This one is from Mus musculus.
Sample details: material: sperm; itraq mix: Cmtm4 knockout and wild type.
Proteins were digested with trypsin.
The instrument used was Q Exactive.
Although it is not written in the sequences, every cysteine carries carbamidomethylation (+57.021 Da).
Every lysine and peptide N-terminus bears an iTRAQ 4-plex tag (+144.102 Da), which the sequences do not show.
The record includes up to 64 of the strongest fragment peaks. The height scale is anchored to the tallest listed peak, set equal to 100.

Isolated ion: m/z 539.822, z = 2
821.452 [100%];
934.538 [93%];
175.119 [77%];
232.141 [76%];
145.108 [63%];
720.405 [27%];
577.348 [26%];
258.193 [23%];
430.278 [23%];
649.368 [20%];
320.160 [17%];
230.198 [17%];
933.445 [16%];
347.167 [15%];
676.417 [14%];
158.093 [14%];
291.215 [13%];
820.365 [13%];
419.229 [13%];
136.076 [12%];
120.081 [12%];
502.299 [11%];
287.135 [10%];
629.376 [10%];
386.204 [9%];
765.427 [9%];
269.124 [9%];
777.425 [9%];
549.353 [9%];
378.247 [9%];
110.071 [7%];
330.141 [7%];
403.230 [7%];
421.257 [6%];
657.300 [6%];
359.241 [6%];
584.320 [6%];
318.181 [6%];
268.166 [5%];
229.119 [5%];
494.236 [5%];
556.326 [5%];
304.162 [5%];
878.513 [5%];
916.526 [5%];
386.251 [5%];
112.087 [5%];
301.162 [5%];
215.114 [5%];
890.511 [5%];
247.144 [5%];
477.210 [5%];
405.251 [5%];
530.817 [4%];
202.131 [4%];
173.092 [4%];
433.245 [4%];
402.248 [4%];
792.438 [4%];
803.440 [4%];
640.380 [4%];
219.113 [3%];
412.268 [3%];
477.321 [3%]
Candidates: {"ITAFVVER": 0.99}
Formula: C47[13C]3H83N12[15N]O13
Monoisotopic mass: 1077.6304 Da
Matched intensity: 58%
Backbone bonds with an ion: 7 of 7
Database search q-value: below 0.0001
Precursor neutral mass: 1077.629 Da
Stretches of unproven order: none
What each peak is: 112.087 imm(R-NH3); 120.081 imm(F); 145.108 whole tag; 158.093 y1-NH3+; 173.092 int(TA); 175.119 y1+; 219.113 int(AF); 229.119 int(VE); 230.198 a1+; 247.144 int(FV); 258.193 b1+; 287.135 y2-NH3+; 304.162 y2+; 318.181 int(AFV); 320.160 int(TAF); 359.241 b2+; 386.204 y3-NH3+; 403.230 y3+; 412.268 b3-H2O+; 419.229 int(TAFV); 430.278 b3+; 502.299 y4+; 530.817 parent-H2O++; 549.353 a4+; 577.348 b4+; 649.368 y5+; 676.417 b5+; 720.405 y6+; 803.440 y7-H2O+; 821.452 y7+